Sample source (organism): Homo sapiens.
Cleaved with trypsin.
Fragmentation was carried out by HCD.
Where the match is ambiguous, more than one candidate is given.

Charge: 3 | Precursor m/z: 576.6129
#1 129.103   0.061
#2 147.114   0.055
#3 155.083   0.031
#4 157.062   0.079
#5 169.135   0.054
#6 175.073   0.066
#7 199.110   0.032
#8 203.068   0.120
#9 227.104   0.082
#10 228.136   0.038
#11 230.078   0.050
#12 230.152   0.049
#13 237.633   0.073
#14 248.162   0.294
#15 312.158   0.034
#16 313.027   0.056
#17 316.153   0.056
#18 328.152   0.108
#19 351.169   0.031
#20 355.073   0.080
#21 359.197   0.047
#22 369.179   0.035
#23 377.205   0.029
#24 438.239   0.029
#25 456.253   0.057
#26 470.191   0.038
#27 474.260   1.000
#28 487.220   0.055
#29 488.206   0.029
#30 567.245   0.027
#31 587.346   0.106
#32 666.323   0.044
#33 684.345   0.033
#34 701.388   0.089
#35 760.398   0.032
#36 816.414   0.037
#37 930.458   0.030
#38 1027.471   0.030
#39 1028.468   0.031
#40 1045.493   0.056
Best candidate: SDLNGPVDNN(+0.98)NIPETK
Match confidence: 0.90
Also possible: SDLNGPVDN(+0.98)NNIPETK (0.05)
Chemical formula: C71H114N20O30 | Monoisotopic mass: 1726.8010 Da | Species: Homo sapiens | Order not shown by the fragments: S1-D2, N4-G5, P6-V7
Assigned peaks for the first candidate: 129.103 is y1-H2O, 147.114 is y1, 155.083 is int(GP), 175.073 is a2, 199.110 is int(PE-CO), 203.068 is b2, 227.104 is int(PE), 228.136 is int(LN), 230.078 is int(DN), 230.152 is y2-H2O, 237.633 is y4^2+, 248.162 is y2, 312.158 is int(PVD), 316.153 is b3, 328.152 is int(PET), 359.197 is y3-H2O, 369.179 is int(GPVD), 377.205 is y3, 456.253 is y4-H2O, 470.191 is b5-NH3, 474.260 is y4, 487.220 is b5, 567.245 is b6-NH3, 587.346 is y5, 666.323 is b7-NH3, 701.388 is y6, 816.414 is y7, 930.458 is y8, 1027.471 is y9-H2O, 1028.468 is y9-NH3, 1045.493 is y9